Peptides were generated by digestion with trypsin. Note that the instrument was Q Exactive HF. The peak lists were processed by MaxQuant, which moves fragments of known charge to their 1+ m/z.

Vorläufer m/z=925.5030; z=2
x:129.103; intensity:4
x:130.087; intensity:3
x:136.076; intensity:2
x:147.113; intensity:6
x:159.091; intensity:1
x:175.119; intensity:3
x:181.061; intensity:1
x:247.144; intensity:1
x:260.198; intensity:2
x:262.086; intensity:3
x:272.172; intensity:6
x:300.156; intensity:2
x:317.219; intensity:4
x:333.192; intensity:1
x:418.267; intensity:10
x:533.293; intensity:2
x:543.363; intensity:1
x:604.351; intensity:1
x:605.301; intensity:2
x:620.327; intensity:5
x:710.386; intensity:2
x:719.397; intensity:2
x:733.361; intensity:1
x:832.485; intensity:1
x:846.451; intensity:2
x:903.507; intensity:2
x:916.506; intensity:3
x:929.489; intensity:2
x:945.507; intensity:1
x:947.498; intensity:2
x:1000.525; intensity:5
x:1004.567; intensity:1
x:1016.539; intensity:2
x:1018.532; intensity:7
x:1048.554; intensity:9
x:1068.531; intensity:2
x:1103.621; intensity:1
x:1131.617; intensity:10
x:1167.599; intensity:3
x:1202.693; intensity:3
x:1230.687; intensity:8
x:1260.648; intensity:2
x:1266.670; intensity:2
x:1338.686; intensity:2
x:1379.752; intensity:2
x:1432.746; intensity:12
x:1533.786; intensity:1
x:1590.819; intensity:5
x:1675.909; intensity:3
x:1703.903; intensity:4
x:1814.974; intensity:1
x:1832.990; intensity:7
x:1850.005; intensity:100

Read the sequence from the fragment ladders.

The 2+ precursor at m/z 925.5030 corresponds to a neutral mass of 1848.991 Da.

From a start of water plus a proton (19.018), the y ions read from the C-terminal end:
y1 147.113: +128.095 = K
y2 260.198: +113.085 = L/I
y3 317.219: +57.021 = G
y4 418.267: +101.048 = T
y5 533.293: +115.026 = D
y6 620.327: +87.034 = S
y7 719.397: +99.070 = V
y8 832.485: +113.088 = L/I
y9 903.507: +71.022 = A
y10 1004.567: +101.060 = T
Interval from the last y ion to the full peptide (MH+): 845.43 = unidentified residues

b series, reading in from the N-terminus, initial value a proton (1.007):
b(n) 605.301: +604.294 = unidentified residues
b(n) 733.361: +128.060 = Q
b(n) 846.451: +113.090 = L/I
b(n) 947.498: +101.047 = T
b(n) 1018.532: +71.034 = A
b(n) 1131.617: +113.085 = L/I
b(n) 1230.687: +99.070 = V
b(n) 1432.746: +202.059 = perhaps A + M, or D + S (order unknown)
b(n) 1533.786: +101.040 = T
b(n) 1590.819: +57.033 = G
b(n) 1703.903: +113.084 = L/I
What remains between the final b ion and the whole peptide (MH+, less water)? 128.09 = K

Together the steps give (604.294 Da)QLTALVSDTGLK, with each open stretch written as its mass. Read L as L or I.

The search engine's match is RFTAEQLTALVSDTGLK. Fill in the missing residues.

604.294 = RFTAE (calculated 604.297)
The peptide's calculated mass is 1848.995 Da.

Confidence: 99%
Interpreted peaks: 147.113 [y_1 +K]; 260.198 [y_2 +L]; 317.219 [y_3 +G]; 418.267 [y_4 +T]; 533.293 [y_5 +D]; 620.327 [y_6 +S]; 719.397 [y_7 +V]; 832.485 [y_8 +L]; 903.507 [y_9 +A]; 1004.567 [y_10 +T]; 605.301 [b_5]; 733.361 [b_6 +Q]; 846.451 [b_7 +L]; 947.498 [b_8 +T]; 1018.532 [b_9 +A]; 1131.617 [b_10 +L]; 1230.687 [b_11 +V]; 1432.746 [b_13 +SD]; 1533.786 [b_14 +T]; 1590.819 [b_15 +G]; 1703.903 [b_16 +L]; 129.103 [y_1-H2O]; 130.087 [y_1-NH3]; 1675.909 [y_16-H2O]; 929.489 [b_8-H2O]; 1000.525 [b_9-H2O]; 1103.621 [a_10]; 1202.693 [a_11]; 916.506 [precursor-H2O^2]; 1850.005 [precursor]